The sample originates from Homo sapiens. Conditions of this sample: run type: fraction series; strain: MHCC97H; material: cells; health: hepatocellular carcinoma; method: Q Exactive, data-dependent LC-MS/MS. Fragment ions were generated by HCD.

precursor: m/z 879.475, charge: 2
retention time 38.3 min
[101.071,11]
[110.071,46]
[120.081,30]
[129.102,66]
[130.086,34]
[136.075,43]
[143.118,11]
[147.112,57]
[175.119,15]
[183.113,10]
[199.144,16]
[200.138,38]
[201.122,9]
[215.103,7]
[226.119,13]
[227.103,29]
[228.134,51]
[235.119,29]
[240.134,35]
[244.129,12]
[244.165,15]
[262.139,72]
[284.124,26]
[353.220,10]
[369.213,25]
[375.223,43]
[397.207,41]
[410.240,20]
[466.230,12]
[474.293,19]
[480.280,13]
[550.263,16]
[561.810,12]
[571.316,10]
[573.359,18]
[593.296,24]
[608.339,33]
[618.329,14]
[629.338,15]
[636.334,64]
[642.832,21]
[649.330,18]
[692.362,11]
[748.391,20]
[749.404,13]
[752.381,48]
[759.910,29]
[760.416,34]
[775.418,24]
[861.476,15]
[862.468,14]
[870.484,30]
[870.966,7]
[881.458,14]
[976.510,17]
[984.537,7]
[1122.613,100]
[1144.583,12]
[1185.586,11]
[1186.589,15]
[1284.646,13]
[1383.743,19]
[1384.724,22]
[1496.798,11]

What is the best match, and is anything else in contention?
{"[Gln->pyro-Glu]-QKPEGLPHISDVVLDK": 0.99}

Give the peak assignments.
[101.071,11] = Imm-Q
[110.071,46] = Imm-H
[120.081,30] = ?
[129.102,66] = y1-H2O+
[130.086,34] = y1-NH3+
[136.075,43] = ?
[143.118,11] = ?
[147.112,57] = y1+
[175.119,15] = ?
[183.113,10] = internal IS-H2O
[199.144,16] = internal VV
[200.138,38] = ?
[201.122,9] = internal IS
[215.103,7] = internal DV
[226.119,13] = ?
[227.103,29] = internal PE
[228.134,51] = ?
[235.119,29] = internal PH
[240.134,35] = b2+
[244.129,12] = y2-H2O+
[244.165,15] = ?
[262.139,72] = y2+
[284.124,26] = internal PEG
[353.220,10] = ?
[369.213,25] = ?
[375.223,43] = y3+
[397.207,41] = internal PEGL
[410.240,20] = ?
[466.230,12] = b4+
[474.293,19] = y4+
[480.280,13] = ?
[550.263,16] = internal PHISD
[561.810,12] = y10++
[571.316,10] = ?
[573.359,18] = y5+
[593.296,24] = b11++
[608.339,33] = a6+
[618.329,14] = b6-H2O+
[629.338,15] = ?
[636.334,64] = b6+
[642.832,21] = b12++
[649.330,18] = internal PHISDV
[692.362,11] = b13++
[748.391,20] = ?
[749.404,13] = ?
[752.381,48] = ?
[759.910,29] = y14++
[760.416,34] = y14++ isotope
[775.418,24] = y7+
[861.476,15] = ?
[862.468,14] = ?
[870.484,30] = ?
[870.966,7] = p-NH3++
[881.458,14] = ?
[976.510,17] = ?
[984.537,7] = ?
[1122.613,100] = y10+
[1144.583,12] = ?
[1185.586,11] = b11+
[1186.589,15] = b11+ isotope
[1284.646,13] = b12+
[1383.743,19] = ?
[1384.724,22] = ?
[1496.798,11] = b14+

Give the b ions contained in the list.
b2, b4, b6, b11, b12, b13 and b14.

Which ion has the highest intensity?
Identity of m/z 1122.613: y10+ - the last 10 residues (PHISDVVLDK), charge 1+.

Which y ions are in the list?
y1, y2, y3, y4, y5, y7, y10 and y14.

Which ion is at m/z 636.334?
Peak m/z 636.334 -> b6+: the first 6 residues (QKPEGL), charge 1+.